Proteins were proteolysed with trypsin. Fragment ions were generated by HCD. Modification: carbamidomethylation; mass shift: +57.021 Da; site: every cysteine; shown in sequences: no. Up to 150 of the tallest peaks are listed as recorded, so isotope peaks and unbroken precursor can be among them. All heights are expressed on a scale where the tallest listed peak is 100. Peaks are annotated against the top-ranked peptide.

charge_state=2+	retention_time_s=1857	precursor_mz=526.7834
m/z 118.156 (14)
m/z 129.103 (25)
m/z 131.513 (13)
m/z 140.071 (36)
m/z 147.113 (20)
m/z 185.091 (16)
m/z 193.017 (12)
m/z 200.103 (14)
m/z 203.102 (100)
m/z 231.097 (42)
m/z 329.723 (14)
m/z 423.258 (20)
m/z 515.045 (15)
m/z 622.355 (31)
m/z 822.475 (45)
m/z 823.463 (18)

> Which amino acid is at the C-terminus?
Lysine (K)

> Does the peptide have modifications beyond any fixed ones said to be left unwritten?
Modifications to report: none.

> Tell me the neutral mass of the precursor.
It is 1051.552 Da, since (m/z − 1.00728) × 2 gives that value.

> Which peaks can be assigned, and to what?
147.113 is y1, 423.258 is y3, 622.355 is y5, 822.475 is y7, 231.097 is b2, 129.103 is y1-H2O, 203.102 is a2, 200.103 is internal AQ

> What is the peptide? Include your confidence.
TESLAQYLK
Confidence: almost certain, 98%
Next best: nothing close

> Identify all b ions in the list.
b2.

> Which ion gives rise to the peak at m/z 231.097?
m/z 231.097 represents b2, namely the first 2 residues (TE), charge 1+.